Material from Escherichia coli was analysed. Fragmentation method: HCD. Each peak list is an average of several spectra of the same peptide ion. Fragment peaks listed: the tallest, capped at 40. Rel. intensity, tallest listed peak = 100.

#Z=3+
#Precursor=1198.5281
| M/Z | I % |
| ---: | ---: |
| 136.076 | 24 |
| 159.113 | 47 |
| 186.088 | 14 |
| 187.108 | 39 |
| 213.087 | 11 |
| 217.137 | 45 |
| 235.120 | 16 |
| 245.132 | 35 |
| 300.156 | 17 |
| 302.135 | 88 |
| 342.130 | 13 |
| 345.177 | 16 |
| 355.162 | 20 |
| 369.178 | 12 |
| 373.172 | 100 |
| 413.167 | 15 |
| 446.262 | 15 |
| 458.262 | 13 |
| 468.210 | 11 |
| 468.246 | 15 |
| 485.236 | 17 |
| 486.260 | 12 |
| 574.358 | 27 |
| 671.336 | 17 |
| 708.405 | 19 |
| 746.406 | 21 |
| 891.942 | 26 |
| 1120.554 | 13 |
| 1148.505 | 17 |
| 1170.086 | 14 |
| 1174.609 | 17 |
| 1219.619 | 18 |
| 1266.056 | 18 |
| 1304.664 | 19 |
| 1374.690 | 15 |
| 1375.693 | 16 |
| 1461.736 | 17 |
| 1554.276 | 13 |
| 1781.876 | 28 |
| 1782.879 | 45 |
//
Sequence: MIYPDEAMLYAPVEWHDC(+57.02)SEGFEDIRYEK - 0.60
Ions assigned: 136.076 imm Y; 217.137 a2; 245.132 b2; 468.210 y7-NH3++; 708.405 y5; 1148.505 y18++